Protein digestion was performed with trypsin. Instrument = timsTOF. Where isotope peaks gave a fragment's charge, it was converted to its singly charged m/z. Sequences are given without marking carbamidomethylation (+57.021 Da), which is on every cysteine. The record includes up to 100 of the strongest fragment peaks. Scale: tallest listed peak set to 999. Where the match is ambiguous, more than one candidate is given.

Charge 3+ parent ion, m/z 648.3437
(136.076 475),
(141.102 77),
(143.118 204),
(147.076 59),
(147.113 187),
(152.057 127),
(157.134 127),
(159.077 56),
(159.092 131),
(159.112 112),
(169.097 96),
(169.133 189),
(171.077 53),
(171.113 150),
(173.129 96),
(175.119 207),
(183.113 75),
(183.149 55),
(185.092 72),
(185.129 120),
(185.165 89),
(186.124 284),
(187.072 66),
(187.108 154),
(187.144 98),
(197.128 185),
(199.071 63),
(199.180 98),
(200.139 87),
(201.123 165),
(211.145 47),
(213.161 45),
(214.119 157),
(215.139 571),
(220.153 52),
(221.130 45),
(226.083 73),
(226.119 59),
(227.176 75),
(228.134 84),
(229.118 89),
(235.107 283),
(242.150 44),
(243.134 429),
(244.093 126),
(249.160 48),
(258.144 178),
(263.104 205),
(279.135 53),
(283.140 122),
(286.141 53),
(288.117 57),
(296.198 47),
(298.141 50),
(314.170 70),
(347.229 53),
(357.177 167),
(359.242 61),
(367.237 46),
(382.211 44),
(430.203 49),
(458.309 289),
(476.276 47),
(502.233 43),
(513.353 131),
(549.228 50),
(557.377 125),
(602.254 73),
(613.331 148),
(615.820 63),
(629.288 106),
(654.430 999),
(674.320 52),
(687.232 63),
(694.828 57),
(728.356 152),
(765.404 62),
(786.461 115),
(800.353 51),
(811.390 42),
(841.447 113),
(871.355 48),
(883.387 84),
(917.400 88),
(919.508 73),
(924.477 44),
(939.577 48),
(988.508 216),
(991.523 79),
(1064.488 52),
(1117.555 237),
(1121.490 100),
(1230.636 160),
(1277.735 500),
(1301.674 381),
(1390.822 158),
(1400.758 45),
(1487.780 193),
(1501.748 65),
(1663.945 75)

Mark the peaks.
y1+ +K = 147.113, y3+ +SI = 347.229, y4+ +E = 476.276, y5+ +H = 613.331, y6+ +D = 728.356, y7+ +L = 841.447, y8+ +F = 988.508, y9+ +E = 1117.555, y10+ +L = 1230.636, y10++ = 615.820, y11+ +A = 1301.674, y12+ +V = 1400.758, y13+ +S = 1487.780, b2+ +LE = 243.134, b3+ +N = 357.177, a2+ = 215.139, SVA internal = 258.144, ALE internal = 314.170

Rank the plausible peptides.
#1 LENVSVALEFLDHESIK (confidence 99%)

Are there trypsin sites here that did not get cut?
None were missed.